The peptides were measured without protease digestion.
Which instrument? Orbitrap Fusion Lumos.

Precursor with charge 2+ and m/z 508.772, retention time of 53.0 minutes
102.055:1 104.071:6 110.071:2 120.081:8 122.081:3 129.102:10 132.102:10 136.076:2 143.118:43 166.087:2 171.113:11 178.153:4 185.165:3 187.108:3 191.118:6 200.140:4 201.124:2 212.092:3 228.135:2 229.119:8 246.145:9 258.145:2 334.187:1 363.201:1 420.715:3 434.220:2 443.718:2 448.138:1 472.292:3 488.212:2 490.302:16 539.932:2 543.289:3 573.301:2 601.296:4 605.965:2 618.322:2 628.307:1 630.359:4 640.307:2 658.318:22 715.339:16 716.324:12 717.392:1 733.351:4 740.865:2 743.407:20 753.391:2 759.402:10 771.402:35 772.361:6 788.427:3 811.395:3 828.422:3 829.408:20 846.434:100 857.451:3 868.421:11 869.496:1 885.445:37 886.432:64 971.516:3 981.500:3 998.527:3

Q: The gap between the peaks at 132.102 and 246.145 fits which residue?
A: A gap of 114.043 fits asparagine (N), residue mass 114.043.

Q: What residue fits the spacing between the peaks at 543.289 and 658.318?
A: They sit 115.029 apart, and that matches aspartate (D) (residue mass 115.027).

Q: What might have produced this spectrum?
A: GLSERDINL
Certainty: 99%
Not ruled out: none found

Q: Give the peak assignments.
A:
102.055  immonium E
132.102  y1
143.118  a2
171.113  b2
201.124  internal LS
228.135  y2-H2O
229.119  y2-NH3
246.145  y2
258.145  b3
434.220  b8-H2O^2
488.212  internal SERD
543.289  b5
630.359  y5
640.307  b6-H2O
658.318  b6
743.407  a7
753.391  b7-H2O
759.402  y6
771.402  b7
828.422  y7-H2O
829.408  y7-NH3
846.434  y7
857.451  a8
868.421  b8-NH3
885.445  b8

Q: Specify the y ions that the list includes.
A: y1, y2, y5, y6 and y7.

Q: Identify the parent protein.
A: Pterin-4-alpha-carbinolamine dehydratase (PCBD1, P61457), residues 84 to 92.

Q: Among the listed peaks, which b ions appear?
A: b2, b3, b5, b6, b7 and b8.